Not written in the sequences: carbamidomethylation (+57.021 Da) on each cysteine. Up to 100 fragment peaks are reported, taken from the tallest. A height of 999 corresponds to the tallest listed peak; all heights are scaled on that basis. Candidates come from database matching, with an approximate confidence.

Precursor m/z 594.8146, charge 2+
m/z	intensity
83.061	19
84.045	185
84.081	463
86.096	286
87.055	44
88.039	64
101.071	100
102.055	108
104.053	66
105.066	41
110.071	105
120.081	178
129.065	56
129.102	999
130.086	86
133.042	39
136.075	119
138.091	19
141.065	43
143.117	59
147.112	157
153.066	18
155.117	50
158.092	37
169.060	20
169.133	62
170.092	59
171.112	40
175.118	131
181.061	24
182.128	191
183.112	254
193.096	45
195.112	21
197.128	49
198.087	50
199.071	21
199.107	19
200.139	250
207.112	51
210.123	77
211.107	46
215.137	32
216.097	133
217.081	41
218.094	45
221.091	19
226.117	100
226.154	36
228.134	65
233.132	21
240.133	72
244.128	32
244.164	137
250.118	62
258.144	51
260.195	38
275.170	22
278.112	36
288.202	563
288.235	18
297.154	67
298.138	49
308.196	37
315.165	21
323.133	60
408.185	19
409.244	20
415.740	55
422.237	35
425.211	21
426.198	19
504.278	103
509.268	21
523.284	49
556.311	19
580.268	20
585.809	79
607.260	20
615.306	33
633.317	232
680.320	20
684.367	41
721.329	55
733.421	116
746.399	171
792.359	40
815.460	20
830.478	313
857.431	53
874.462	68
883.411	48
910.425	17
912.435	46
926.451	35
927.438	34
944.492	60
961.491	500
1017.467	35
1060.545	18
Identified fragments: 84.045: Imm-E-H2O; 86.096: Imm-L/I; 88.039: Imm-D; 101.071: a1; 102.055: Imm-E; 158.092: y1-NH3; 175.118: y1; 200.139: a2; 210.123: b2-H2O; 211.107: b2-NH3; 228.134: b2; 288.202: y2; 297.154: b3-H2O; 298.138: b3-NH3; 315.165: b3; 425.211: b4-H2O; 426.198: b4-NH3; 504.278: y4; 556.311: b5; 585.809: precursor-H2O^2; 615.306: y5-H2O; 633.317: y5; 746.399: y6; 857.431: y7-NH3; 874.462: y7; 883.411: b8-H2O; 961.491: y8; 1060.545: y9
Candidate: QVSQIETDLR
Est. probability: 0.99
Molecular formula: C49H85N15O19; Calculated mass: 1187.6146 Da; Mass error: +0.0 ppm; Bonds covered: 8 of 9; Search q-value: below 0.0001; Protein match: V-type proton ATPase subunit C (MEDL_39104, A0A8S3T543); Residues: 98-107; Protein's organism: Mytilus edulis; Precursor neutral mass: 1187.615 Da

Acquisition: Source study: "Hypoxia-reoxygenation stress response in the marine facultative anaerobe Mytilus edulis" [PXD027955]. The sample comes from Mytilus edulis. The sample: material: digestive gland mitochondria; extract: phosphoprotein enrichment; treatment: hypoxia-reoxygenation (10 min anoxia, 15 min reoxygenation). The peptides result from digestion with trypsin. These spectra were measured on Q Exactive.